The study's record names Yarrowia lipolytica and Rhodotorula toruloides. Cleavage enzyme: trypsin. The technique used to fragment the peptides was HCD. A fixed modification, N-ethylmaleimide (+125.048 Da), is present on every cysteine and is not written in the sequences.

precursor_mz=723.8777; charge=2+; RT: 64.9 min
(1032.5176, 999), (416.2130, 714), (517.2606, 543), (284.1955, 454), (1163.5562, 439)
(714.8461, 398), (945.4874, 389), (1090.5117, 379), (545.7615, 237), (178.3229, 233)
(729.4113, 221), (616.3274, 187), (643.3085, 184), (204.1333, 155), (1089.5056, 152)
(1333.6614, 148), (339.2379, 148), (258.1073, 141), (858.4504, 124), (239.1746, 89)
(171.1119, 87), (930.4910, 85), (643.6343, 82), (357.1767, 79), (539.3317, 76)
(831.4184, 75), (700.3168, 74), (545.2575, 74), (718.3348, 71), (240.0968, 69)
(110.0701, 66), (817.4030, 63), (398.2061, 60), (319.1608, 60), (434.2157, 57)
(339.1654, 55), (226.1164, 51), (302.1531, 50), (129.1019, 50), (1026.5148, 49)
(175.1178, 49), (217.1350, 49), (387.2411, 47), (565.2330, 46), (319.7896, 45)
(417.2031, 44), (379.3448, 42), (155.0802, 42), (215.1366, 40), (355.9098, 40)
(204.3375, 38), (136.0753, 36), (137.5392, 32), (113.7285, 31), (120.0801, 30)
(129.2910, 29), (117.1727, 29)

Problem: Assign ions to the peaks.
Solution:
  129.1019 y1-H2O+
  171.1119 b2+
  204.1333 y2+
  284.1955 b3+
  302.1531 GLM internal
  319.1608 y3+
  398.2061 y4-H2O+
  416.2130 y4+
  517.2606 y5+
  616.3274 y6+
  718.3348 b7+
  729.4113 y7+
  831.4184 b8+
  858.4504 y8+
  930.4910 b9+
  945.4874 y9+
  1032.5176 y10+
  1163.5562 y11+
  1333.6614 y13+

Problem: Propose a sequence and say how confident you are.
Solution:
1. LGLMSSELVTPDGK: 99%

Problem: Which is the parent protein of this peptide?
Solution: isocitrate dehydrogenase (NADP(+)) (Rt10032_c14g5356, A0A511KLT1, Rhodotorula toruloides), residues 394 to 407 (other genes whose proteins hold it: 3).